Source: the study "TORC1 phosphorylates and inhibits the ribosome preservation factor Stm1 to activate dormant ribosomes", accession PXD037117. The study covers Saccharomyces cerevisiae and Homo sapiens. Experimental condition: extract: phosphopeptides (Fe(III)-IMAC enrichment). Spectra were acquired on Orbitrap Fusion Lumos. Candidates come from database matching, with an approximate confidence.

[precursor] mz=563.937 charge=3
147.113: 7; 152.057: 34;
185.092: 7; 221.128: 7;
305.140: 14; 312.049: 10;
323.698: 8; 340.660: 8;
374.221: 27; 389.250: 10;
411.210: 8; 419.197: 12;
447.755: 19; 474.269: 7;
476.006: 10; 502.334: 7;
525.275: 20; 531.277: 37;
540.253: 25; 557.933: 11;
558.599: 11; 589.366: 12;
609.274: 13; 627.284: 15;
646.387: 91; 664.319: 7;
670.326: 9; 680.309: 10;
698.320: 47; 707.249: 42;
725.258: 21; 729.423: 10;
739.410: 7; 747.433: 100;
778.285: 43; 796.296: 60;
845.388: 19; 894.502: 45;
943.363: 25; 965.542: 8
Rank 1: RANS[Phospho]ESAFTGSLNKK (very strong)
Calculated monoisotopic mass: 1688.7883 Da
Intensity explained: 80%
Bond coverage: 8 of 14
Precursor neutral mass: 1688.789 Da
Annotation:
147.113: 7 [y1+]; 152.057: 34 [unassigned];
185.092: 7 [unassigned]; 221.128: 7 [unassigned];
305.140: 14 [unassigned]; 312.049: 10 [unassigned];
323.698: 8 [y6++]; 340.660: 8 [unassigned];
374.221: 27 [y7++]; 389.250: 10 [y3+];
411.210: 8 [b4-H3PO4+]; 419.197: 12 [unassigned];
447.755: 19 [y8++]; 474.269: 7 [y9-H2O++];
476.006: 10 [unassigned]; 502.334: 7 [y4+];
525.275: 20 [unassigned]; 531.277: 37 [p-H3PO4+++];
540.253: 25 [b5-H3PO4+]; 557.933: 11 [p-H2O+++];
558.599: 11 [unassigned]; 589.366: 12 [y5+];
609.274: 13 [unassigned]; 627.284: 15 [b6-H3PO4+];
646.387: 91 [y6+]; 664.319: 7 [unassigned];
670.326: 9 [unassigned]; 680.309: 10 [unassigned];
698.320: 47 [b7-H3PO4+]; 707.249: 42 [b6-H2O+];
725.258: 21 [b6+]; 729.423: 10 [y7-H2O+];
739.410: 7 [unassigned]; 747.433: 100 [y7+];
778.285: 43 [b7-H2O+]; 796.296: 60 [b7+];
845.388: 19 [b8-H3PO4+]; 894.502: 45 [y8+];
943.363: 25 [b8+]; 965.542: 8 [y9+]